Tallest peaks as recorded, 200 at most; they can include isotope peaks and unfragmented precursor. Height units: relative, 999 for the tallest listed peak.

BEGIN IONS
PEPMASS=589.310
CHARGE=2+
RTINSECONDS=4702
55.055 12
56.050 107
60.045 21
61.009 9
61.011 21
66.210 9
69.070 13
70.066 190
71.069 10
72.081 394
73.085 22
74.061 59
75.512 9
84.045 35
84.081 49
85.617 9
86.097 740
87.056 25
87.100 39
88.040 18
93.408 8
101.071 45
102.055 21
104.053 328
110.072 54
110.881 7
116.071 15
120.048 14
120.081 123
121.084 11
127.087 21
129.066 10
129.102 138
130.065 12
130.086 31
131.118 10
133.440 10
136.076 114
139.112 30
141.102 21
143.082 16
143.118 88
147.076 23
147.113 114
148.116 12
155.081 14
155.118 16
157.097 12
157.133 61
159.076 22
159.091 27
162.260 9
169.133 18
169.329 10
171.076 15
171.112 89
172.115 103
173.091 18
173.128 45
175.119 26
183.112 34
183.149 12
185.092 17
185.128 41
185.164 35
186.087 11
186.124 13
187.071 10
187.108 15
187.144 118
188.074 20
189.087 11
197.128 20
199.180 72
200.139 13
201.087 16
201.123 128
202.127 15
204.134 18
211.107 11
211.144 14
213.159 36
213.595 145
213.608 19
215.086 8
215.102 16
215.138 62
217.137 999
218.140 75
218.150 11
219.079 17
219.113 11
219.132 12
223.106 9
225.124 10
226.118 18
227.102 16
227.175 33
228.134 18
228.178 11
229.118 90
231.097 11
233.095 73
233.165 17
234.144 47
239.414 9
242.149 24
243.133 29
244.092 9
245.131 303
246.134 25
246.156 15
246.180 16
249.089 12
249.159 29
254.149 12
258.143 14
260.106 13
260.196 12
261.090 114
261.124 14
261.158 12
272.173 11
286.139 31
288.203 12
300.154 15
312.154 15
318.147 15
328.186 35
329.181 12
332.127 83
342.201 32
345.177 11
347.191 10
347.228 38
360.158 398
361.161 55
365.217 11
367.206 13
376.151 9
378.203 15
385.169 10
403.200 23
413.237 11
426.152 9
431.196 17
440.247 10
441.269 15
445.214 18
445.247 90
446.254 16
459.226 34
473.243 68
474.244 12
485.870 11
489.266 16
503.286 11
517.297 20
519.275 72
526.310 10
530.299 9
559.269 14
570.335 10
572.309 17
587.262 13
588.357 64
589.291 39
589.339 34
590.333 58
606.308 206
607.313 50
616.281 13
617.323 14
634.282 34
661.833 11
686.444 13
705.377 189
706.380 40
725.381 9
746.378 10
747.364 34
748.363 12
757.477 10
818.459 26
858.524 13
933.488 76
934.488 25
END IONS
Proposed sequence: MIDIVSGDLSK, probability 99%
Monoisotopic mass: 1176.6060 Da | Matched intensity: 59% | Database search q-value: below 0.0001 | Protein match: ABC transporter (CNAG_07799, J9VIF5) | Position in protein: 1089-1099 | Taxon: Cryptococcus neoformans | Residues the ladder does not order: M1-I2, G7-D8
Peak labels: 60.045 imm S; 72.081 imm V; 73.085 imm V 13C; 84.081 imm K-17; 86.097 imm L/I; 87.100 imm L/I 13C; 88.040 imm D; 104.053 imm M; 129.102 y1-18; 130.086 y1-17; 147.113 y1; 148.116 y1 13C; 173.128 int(LS-28); 183.112 int(LS-18); 185.164 int(IV-28); 187.108 int(VS); 201.123 int(LS); 202.127 int(LS) 13C; 213.159 int(IV); 217.137 a2; 218.140 a2 13C; 229.118 int(ID); 234.144 y2; 245.131 b2; 246.134 b2 13C; 286.139 int(GDL); 328.186 int(DIV); 342.201 int(IDI); 347.228 y3; 360.158 b3; 361.161 b3 13C; 441.269 int(IDIV); 445.247 a4; 446.254 a4 13C; 473.243 b4; 474.244 b4 13C; 519.275 y5; 572.309 b5; 606.308 y6; 607.313 y6 13C; 705.377 y7; 706.380 y7 13C; 818.459 y8; 933.488 y9; 934.488 y9 13C

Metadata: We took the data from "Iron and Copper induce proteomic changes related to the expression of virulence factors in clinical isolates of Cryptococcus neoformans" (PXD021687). Species: Cryptococcus neoformans VNI. Recorded for this sample: strain: clinical isolate 2807 (VNI); material: cytoplasmic protein extract of yeast cells; medium: minimal medium. Peptides were generated by digestion with trypsin. Acquisition instrument: Q Exactive HF.